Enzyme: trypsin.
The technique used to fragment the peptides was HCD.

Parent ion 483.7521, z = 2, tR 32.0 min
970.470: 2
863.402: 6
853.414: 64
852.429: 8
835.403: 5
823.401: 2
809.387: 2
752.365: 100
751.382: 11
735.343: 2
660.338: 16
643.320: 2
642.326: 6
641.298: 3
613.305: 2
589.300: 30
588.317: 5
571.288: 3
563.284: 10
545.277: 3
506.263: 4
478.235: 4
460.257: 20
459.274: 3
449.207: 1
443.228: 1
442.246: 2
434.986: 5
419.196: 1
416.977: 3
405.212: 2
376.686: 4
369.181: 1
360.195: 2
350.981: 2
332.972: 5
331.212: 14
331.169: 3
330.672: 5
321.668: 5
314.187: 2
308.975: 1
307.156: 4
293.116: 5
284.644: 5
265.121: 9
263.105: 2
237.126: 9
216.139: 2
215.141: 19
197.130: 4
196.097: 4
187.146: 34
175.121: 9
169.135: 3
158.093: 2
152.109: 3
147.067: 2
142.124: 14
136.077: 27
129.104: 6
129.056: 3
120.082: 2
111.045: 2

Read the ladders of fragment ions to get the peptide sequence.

Given a precursor m/z of 483.7521 and a charge of 2+, the neutral mass equals 965.490 Da.

From the C-terminus, the y series, with water plus one proton (19.018) as its origin:
y1 175.121: +156.103 = R
y 331.212: +156.091 = a gap that fits R, or G + V (order open)
y 460.257: +129.045 = perhaps E
y 589.300: +129.043 = E
y 752.365: +163.065 = Y
y 853.414: +101.049 = T
Subtracting the last y ion from MH+: 113.08 = L/I

So far the sequence reads LTYE[129.045 Da][156.091 Da]R, with masses in place of the unread parts. I and L are not distinguished.

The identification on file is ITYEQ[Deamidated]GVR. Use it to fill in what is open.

129.045: Q[Deamidated], 129.043 by calculation
156.091: GV, 156.090 by calculation
The peptide's calculated mass is 965.482 Da.

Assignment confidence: 99%
Interpreted peaks: immonium Y (136.08); y1-NH3 (158.09); y1 (175.12); a2 (187.15); b2-H2O (197.13); b2 (215.14); internal TY-CO (237.13); internal TY (265.12); internal YE (293.12); y3-NH3 (314.19); y3 (331.21); b3-H2O (360.20); y6(2+) (376.69); y4-H2O (442.25); y4-NH3 (443.23); y4 (460.26); y5-H2O (571.29); y5 (589.30); y6-NH3 (735.34); y6 (752.37); y7-H2O (835.40); y7 (853.41)